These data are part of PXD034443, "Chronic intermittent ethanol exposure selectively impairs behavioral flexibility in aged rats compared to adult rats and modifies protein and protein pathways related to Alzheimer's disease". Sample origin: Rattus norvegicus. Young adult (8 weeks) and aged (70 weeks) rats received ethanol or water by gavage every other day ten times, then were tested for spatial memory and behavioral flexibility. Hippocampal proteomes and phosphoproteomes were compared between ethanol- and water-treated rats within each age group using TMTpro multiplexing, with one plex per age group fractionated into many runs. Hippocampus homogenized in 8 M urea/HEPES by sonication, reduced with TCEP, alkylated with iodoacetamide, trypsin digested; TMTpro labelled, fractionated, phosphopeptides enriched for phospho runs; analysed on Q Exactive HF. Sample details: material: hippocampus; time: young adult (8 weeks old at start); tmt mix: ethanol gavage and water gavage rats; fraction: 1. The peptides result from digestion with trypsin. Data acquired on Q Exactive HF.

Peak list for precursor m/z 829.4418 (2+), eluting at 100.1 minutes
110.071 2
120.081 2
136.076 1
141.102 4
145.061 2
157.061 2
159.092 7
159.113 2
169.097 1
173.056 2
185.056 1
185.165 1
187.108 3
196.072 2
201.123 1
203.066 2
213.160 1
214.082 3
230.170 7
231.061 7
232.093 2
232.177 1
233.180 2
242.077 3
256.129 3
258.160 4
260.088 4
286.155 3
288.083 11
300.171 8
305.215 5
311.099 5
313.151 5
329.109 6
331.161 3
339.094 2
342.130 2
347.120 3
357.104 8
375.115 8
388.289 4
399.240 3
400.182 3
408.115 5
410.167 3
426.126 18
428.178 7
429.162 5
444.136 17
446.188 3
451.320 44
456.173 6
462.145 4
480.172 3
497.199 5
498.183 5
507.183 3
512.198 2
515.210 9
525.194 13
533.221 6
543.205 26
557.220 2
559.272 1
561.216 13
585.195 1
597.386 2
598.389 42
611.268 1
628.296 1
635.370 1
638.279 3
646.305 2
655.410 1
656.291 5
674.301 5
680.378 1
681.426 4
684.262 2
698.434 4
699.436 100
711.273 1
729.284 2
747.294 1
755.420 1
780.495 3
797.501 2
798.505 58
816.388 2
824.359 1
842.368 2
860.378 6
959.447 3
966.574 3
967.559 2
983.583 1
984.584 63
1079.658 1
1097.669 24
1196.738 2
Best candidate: DDGSSVIWVTFK[TMTpro] (prob. 0.99)
Modified residues: a TMTpro tag on K12; Chemical formula: C70[13C]7H117N15[15N]2O23; Theoretical neutral mass: 1656.8684 Da; Precursor mass error: +0.4 ppm; Matched intensity: 75%; Backbone bonds with an ion: 10 of 11; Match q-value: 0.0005; Protein match: Coactosin-like protein (Cotl1, B0BNA5); Taxon: Rattus norvegicus; Neutral mass: 1656.869 Da
Matched peaks: 120.081 [imm. F]; 145.061 [GS internal]; 159.092 [imm. W]; 159.113 [SV-CO internal]; 169.097 [SV-H2O internal]; 173.056 [DG internal]; 185.165 [VI-CO internal]; 187.108 [SV internal]; 201.123 [VT internal]; 203.066 [a2]; 213.160 [VI internal]; 214.082 [GSS-H2O internal]; 231.061 [b2]; 232.093 [GSS internal]; 258.160 [WV-CO internal]; 260.088 [a3]; 286.155 [WV internal]; 288.083 [b3]; 300.171 [IW internal]; 305.215 [whole tag]; 331.161 [GSSV internal]; 347.120 [a4]; 357.104 [b4-H2O]; 375.115 [b4]; 399.240 [VIW internal]; 444.136 [b5-H2O]; 451.320 [y1]; 462.145 [b5]; 533.221 [a6]; 543.205 [b6-H2O]; 561.216 [b6]; 598.389 [y2]; 646.305 [a7]; 656.291 [b7-H2O]; 674.301 [b7]; 681.426 [y3-H2O]; 699.436 [y3]; 780.495 [y4-H2O]; 798.505 [y4]; 842.368 [b8-H2O]; 860.378 [b8]; 959.447 [b9]; 966.574 [y5-H2O]; 967.559 [y5-NH3]; 984.584 [y5]; 1079.658 [y6-H2O]; 1097.669 [y6]; 1196.738 [y7]